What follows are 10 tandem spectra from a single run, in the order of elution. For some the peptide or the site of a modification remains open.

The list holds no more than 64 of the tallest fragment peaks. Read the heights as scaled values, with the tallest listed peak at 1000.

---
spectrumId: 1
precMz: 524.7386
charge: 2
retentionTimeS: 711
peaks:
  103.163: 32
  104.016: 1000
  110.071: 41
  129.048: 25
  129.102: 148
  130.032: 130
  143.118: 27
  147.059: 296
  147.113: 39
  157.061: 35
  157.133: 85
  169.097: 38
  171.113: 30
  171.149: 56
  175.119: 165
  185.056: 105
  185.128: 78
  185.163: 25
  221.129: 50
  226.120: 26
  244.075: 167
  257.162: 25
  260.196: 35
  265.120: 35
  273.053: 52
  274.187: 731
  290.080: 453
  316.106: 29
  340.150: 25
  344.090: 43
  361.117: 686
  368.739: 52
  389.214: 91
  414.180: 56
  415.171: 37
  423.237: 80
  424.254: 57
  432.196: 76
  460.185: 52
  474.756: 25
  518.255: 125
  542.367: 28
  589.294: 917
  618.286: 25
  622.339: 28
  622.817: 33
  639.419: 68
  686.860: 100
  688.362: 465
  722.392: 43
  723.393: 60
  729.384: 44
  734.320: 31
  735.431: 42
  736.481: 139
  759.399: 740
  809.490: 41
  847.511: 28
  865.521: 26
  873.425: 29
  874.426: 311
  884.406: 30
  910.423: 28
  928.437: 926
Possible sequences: {"C(pam)DAVAEDVR": "90%"}
Mods: propionamide on C1
Molecular formula: C41H69N13O17S
Cleavages seen: 8 of 8
Protein match: Saccharopine dehydrogenase (Amuc_0148, B2ULU8)
Marked peaks:
y1 175.12
y2 274.19
y3 389.21
y4 518.26
y5 589.29
y6 688.36
y7 759.40
y8 874.43
b2 290.08
b3 361.12
b4 460.19
y2-NH3 257.16
a1 147.06
AV-CO internal 143.12
AV internal 171.11

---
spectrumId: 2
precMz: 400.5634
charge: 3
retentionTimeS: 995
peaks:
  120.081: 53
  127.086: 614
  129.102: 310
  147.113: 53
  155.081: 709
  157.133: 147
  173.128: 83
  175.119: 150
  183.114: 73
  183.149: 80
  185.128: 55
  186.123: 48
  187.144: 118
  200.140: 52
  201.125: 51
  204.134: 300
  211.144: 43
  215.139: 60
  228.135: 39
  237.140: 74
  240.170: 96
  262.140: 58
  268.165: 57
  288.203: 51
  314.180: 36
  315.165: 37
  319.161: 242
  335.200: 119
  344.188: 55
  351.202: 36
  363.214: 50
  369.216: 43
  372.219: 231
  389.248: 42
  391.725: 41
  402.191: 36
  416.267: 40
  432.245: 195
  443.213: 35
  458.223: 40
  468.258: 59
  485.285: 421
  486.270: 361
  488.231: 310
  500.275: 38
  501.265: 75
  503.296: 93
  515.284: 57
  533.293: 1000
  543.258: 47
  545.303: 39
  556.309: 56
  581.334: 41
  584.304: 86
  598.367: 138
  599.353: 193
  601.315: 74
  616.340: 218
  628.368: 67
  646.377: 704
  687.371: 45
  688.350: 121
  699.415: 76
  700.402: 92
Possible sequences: not identified

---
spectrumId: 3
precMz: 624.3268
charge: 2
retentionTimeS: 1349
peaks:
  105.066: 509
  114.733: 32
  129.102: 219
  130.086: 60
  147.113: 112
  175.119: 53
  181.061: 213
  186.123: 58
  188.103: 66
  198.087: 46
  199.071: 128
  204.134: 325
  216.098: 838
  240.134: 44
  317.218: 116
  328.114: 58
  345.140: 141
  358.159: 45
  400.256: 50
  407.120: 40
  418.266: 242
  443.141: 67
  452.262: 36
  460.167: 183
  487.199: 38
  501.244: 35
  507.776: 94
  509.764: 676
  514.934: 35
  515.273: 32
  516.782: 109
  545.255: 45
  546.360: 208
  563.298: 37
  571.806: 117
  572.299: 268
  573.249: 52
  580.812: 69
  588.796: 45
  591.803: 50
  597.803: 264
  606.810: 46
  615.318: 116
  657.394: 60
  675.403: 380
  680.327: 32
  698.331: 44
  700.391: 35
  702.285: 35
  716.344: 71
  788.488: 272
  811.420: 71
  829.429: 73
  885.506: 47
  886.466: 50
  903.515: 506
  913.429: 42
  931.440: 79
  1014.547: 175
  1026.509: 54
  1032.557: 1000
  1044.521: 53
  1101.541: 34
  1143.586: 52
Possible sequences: {"SQEDIEKTLGK": "99%"}
Mods: none
Molecular formula: C52H90N14O21
Cleavages seen: 10 of 10
Protein match: ROK family protein (Amuc_0590, B2UPF0)
Marked peaks:
y1 147.11
y2 204.13
y3 317.22
y4 418.27
y5 546.36
y6 675.40
y7 788.49
y8 903.52
y8++ 452.26
y9 1032.56
y9++ 516.78
y10++ 580.81
b2 216.10
b3 345.14
b4 460.17
b5 573.25
b8 931.44
b9 1044.52
b10 1101.54
y1-H2O 129.10
y1-NH3 130.09
y2-H2O 186.12
y4-H2O 400.26
y6-H2O 657.39
y8-H2O 885.51
y9-H2O 1014.55
y9-H2O++ 507.78
y10-NH3 1143.59
y10-H2O++ 571.81
y10-NH3++ 572.30
b2-H2O 198.09
b2-NH3 199.07
b3-NH3 328.11
b4-NH3 443.14
b8-H2O 913.43
b9-H2O 1026.51
a2 188.10
a5 545.26
precursor-H2O++ 615.32
EDI internal 358.16

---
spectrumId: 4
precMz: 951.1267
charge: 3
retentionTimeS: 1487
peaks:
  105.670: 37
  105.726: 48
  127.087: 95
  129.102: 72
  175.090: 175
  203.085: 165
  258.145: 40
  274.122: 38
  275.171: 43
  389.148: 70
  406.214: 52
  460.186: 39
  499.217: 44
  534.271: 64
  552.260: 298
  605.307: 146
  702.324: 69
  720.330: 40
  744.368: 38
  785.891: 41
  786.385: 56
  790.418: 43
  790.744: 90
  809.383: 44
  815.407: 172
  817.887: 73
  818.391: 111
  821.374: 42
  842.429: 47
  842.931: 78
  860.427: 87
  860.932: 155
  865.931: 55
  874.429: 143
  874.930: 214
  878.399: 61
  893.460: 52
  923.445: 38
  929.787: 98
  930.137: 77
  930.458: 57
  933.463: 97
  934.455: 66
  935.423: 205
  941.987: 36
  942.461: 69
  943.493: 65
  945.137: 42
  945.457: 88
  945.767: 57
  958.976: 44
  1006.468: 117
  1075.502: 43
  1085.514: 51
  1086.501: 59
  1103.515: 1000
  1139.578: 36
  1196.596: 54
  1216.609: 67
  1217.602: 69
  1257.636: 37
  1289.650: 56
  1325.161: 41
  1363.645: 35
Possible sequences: {"AMADANKIKWQTEM(ox)LPAGGTDAGAMQK with an M+1 precursor": "90%"}
Mods: oxidation on M14
Molecular formula: C120H196N34O40S3
Cleavages seen: 20 of 26
Protein match: Peptidase M42 family protein (Amuc_0867, B2UQG5)
Marked peaks:
y2 275.17
y3 406.21
y5 534.27
y6 605.31
y7 720.33
y8 821.37
y9 878.40
y10 935.42
y11 1006.47
y12 1103.52
y12++ 552.26
y13 1216.61
y14 1363.65
b2 203.09
b3 274.12
b4 389.15
b5 460.19
b7 702.32
b8 815.41
b9 943.49
b11 1257.64
b13++ 744.37
b14++ 817.89
b15++ 874.43
y1-H2O 129.10
y2-NH3 258.15
y12-H2O 1085.51
a2 175.09
PAGGTD internal 499.22
b14++ 13C 818.39
b15++ 13C 874.93
y13 13C 1217.60

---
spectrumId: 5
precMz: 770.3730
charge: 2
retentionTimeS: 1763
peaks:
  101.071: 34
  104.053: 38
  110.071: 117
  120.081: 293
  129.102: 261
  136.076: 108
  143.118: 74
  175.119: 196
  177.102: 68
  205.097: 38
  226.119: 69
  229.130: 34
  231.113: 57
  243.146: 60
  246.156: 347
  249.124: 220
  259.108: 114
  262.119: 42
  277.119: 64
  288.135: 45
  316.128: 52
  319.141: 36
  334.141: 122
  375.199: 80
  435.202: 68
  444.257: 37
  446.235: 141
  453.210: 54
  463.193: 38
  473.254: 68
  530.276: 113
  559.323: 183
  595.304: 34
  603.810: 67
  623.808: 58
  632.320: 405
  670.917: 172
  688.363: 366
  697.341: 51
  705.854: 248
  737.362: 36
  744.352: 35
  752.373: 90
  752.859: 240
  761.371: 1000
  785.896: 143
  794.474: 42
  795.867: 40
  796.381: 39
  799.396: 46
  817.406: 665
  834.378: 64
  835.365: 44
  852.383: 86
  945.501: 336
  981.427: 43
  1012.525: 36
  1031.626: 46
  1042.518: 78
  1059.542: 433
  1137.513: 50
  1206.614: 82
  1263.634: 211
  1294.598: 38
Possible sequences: {"EFGFNKEELAEAR": "99%"}
Mods: none
Molecular formula: C68H102N18O23
Cleavages seen: 12 of 12
Protein match: Peptidase M16 domain protein (Amuc_0576, B2UPD6)
Marked peaks:
y1 175.12
y2 246.16
y3 375.20
y4 446.24
y5 559.32
y6 688.36
y7 817.41
y8 945.50
y8++ 473.25
y9 1059.54
y9++ 530.28
y10 1206.61
y10++ 603.81
y11 1263.63
y11++ 632.32
y12++ 705.85
b2 277.12
b3 334.14
b7 852.38
b8 981.43
b11 1294.60
y2-NH3 229.13
y7-H2O 799.40
y9-NH3 1042.52
y11-NH3++ 623.81
y12-NH3++ 697.34
b2-H2O 259.11
b3-H2O 316.13
b4-H2O 463.19
b7-H2O 834.38
b7-NH3 835.37
a2 249.12
precursor-H2O++ 761.37
FG-CO internal 177.10
FG internal 205.10
NK internal 243.15
FN internal 262.12
GFN internal 319.14
immonium F 120.08

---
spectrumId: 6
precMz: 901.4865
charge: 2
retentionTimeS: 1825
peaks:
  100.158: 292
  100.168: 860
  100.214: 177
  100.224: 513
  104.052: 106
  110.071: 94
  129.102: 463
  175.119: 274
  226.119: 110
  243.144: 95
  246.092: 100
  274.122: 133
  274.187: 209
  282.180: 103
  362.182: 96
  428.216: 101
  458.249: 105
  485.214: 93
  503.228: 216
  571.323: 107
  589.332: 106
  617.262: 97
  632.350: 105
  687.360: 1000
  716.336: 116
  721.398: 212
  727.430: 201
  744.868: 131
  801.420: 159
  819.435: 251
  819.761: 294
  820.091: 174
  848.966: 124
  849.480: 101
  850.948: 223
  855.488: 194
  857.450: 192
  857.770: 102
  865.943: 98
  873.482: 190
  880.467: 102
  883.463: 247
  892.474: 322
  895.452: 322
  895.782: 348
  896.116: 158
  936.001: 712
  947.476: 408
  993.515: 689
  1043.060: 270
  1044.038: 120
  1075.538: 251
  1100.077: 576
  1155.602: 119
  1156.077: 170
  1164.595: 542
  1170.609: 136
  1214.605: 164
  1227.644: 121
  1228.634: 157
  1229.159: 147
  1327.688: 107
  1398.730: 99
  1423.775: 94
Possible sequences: {"VC(pam)LALRQPSMGPVFGR": "75%"}
Marked peaks:
y1 175.12
y6 632.35
y9 947.48
y10 1075.54
b2 274.12
b4 458.25
b5 571.32
b6 727.43
b7 855.49
b10 1170.61
b11 1227.64
b13 1423.78
y3-NH3 362.18
y11-NH3 1214.61
y12-NH3 1327.69
y13-NH3 1398.73
precursor-H2O++ 892.47
immonium M 104.05

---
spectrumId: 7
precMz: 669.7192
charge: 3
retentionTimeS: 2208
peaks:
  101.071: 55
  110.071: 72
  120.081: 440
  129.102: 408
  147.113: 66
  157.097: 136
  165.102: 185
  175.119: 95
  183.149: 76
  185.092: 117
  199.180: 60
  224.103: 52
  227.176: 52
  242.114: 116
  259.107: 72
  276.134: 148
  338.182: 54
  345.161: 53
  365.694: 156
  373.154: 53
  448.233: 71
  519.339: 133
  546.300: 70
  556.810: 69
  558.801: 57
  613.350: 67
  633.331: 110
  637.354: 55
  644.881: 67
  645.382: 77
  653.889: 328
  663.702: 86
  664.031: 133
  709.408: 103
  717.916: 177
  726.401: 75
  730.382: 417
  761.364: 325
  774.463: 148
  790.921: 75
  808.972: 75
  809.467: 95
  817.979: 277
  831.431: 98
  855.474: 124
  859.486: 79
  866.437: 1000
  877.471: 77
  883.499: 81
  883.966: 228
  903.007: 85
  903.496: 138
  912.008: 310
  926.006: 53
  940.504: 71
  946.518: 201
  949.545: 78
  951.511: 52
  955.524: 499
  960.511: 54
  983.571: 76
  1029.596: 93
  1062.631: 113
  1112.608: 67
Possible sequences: {"STLLLHLNGLLTPSSGQVR with an M+1 precursor": "90%"}
Mods: none
Molecular formula: C88H152N26O27
Cleavages seen: 7 of 18
Protein match: Cobalt ABC transporter, ATPase subunit (Amuc_1198, B2URD8)
Marked peaks:
y1 175.12
y5 546.30
y6 633.33
y7 730.38
y7++ 365.69
y8 831.43
b9 949.55
b10 1062.63
immonium Q 101.07
immonium H 110.07

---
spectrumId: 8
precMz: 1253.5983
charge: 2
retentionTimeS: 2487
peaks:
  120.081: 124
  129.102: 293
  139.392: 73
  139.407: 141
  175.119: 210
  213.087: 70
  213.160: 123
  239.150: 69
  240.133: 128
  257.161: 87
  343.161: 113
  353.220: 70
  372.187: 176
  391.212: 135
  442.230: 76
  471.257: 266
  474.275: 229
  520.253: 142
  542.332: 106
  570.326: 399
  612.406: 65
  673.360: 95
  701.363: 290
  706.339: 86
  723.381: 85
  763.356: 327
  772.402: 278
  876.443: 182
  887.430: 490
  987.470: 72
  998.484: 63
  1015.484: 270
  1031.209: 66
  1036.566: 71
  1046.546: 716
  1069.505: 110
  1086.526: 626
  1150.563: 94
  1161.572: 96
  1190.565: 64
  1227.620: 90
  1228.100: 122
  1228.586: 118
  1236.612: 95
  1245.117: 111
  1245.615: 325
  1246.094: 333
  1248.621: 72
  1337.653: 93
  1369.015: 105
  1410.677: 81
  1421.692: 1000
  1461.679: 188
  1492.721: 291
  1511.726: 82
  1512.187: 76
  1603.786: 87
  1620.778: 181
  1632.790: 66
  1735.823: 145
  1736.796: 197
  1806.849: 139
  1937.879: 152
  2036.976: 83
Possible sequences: no confident match

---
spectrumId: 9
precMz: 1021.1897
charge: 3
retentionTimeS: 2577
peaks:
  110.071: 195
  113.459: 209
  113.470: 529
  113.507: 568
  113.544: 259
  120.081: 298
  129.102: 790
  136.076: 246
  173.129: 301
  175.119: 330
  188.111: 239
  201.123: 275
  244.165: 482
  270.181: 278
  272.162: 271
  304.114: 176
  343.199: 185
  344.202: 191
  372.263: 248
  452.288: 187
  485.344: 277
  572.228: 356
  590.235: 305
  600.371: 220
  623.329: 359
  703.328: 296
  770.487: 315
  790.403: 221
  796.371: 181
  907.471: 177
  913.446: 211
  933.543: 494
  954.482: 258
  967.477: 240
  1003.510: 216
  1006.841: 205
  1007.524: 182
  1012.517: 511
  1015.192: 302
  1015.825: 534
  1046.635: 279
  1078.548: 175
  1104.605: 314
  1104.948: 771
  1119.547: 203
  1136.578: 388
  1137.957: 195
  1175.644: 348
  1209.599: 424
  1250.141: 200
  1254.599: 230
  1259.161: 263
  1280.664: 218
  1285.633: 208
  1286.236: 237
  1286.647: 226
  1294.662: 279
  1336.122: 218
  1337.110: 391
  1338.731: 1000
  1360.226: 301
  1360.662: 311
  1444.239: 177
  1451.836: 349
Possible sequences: {"SLAAMAGSTVNALGTAQRDALRDQMGWIR with an M+1 precursor": "70%", "SLAAMAGSTVN(deam)ALGTAQRDALRDQMGWIR": "15%", "SLAAMAGSTVNALGTAQ(deam)RDALRDQMGWIR": "5%"}
Either deamidation, or the instrument picked a heavier isotope.
Protein match: Outer membrane autotransporter barrel domain protein (Amuc_0584, B2UPE4)
Marked peaks, taking the likeliest candidate:
y1 175.12
y6 790.40
y10++ 623.33
y11 1360.66
b2 201.12
b3 272.16
b4 343.20
b22++ 1078.55
y23-NH3++ 1250.14
b26-NH3++ 1285.63
a2 173.13
a3 244.17
precursor-NH3+++ 1015.19

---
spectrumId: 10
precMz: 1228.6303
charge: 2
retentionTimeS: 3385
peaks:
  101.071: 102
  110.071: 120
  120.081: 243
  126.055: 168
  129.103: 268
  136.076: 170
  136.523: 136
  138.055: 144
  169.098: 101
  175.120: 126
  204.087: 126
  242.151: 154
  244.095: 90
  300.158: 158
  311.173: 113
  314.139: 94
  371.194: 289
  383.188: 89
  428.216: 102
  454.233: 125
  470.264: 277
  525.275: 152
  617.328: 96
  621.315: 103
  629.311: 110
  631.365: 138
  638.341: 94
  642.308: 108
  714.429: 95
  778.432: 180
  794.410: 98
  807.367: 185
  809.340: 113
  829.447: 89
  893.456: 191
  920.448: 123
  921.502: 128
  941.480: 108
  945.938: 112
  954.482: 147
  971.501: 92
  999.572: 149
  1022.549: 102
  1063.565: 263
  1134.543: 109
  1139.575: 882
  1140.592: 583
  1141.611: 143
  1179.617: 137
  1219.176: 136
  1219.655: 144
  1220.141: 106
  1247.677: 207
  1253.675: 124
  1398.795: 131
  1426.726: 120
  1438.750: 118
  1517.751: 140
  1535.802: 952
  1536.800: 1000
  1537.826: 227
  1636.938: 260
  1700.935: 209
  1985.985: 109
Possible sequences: {"ADIAVFSCLPWIPFTQVASAYR with an M+1 precursor": "90%"}
Mods: none
Molecular formula: C116H171N27O30S
Cleavages seen: 10 of 21
Protein match: Chloramphenicol acetyltransferase (Amuc_0333, B2UMW6)
Marked peaks:
y1 175.12
y7 794.41
y10 1139.58
y12 1438.75
y13 1535.80
y17 1985.99
b3 300.16
b4 371.19
b5 470.26
b6 617.33
b8 807.37
b9 920.45
immonium Q 101.07
immonium F 120.08
immonium Y 136.08
y13 13C 1536.80

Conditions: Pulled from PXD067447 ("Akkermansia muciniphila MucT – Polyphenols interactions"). Taxon: Akkermansia muciniphila ATCC BAA-835. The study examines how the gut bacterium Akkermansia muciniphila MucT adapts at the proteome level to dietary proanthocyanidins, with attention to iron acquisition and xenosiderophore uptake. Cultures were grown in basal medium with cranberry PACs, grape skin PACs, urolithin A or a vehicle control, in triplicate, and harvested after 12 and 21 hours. Experimental condition: strain: MucT (ATCC BAA-835); material: cells; medium: basal medium; treatment: vehicle control; time: 21 h. Digestion was done with trypsin. Tandem mass spectra were obtained on Orbitrap Exploris 480 by means of HCD fragmentation.